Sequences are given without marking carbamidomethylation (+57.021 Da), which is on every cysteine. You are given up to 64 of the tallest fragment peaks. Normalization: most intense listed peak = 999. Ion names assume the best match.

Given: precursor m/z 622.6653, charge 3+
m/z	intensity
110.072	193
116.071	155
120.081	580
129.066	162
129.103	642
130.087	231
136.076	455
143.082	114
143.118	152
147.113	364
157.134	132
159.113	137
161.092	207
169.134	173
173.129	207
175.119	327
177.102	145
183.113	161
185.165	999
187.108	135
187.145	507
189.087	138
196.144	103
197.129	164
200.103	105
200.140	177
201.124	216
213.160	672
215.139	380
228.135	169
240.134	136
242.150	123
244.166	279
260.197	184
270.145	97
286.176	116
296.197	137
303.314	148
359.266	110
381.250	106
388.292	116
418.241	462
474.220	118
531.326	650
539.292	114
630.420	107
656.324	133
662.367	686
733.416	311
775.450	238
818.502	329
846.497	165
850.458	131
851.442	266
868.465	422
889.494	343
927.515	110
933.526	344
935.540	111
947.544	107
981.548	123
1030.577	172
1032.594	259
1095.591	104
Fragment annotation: y1 at 147.113, y2 at 260.197, y3 at 388.292, y5 at 630.420, y7 at 818.502, y8 at 947.544, b2 at 189.087, y1-H2O at 129.103, y1-NH3 at 130.087, a2 at 161.092
Ranked matches: {"TSQVTSSDLESTLEKLK": 0.90}
Theoretical neutral mass: 1864.9630 Da
Mass error: +6.0 ppm
Explained intensity: 15%
Backbone bonds with an ion: 7 of 16
From protein: Leucine-rich PPR motif-containing protein, mitochondrial (Lrpprc, Q6PB66)
Precursor neutral mass: 1864.974 Da

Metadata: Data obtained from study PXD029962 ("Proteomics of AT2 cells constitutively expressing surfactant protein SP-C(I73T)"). Species sampled: Mus musculus. Conditions of this sample: strain: C57BL/6J; material: isolated lung alveolar type 2 cells; genotype: wild type (WT/CreERT). Protein digestion was performed with trypsin. Measured on Q Exactive HF (HCD).